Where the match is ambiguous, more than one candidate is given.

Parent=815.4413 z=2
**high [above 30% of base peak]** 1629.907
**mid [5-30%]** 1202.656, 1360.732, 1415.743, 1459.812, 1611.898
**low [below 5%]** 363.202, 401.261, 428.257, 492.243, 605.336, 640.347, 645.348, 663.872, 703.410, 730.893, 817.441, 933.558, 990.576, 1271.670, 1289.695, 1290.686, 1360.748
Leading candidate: GLVASPDGTKVLETSR [fairly high, 90%]
Molecular formula: C69H120N20O25; Theoretical neutral mass: 1628.8733 Da; Share of listed intensity explained: 82%; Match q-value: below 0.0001; Neutral mass: 1628.868 Da
Assigned peaks:
363.202  y3
492.243  y4
605.336  y5
933.558  y8
990.576  y9
1202.656  y11
1289.695  y12
645.348  y12^2+
1360.732  y13
1459.812  y14
428.257  b5
640.347  b7
1271.670  y12-18
1629.907  parent

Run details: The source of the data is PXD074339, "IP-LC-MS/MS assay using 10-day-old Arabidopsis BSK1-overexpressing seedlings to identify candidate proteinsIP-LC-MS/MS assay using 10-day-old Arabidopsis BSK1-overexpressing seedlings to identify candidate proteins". The sample analysed here came from Arabidopsis thaliana. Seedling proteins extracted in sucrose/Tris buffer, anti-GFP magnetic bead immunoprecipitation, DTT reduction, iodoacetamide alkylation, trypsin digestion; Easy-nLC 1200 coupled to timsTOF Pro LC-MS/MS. Sample details: material: seedlings; time: 10 days; extract: anti-GFP immunoprecipitation. Digestion enzyme: trypsin. Instrument and fragmentation method: timsTOF Pro, CID.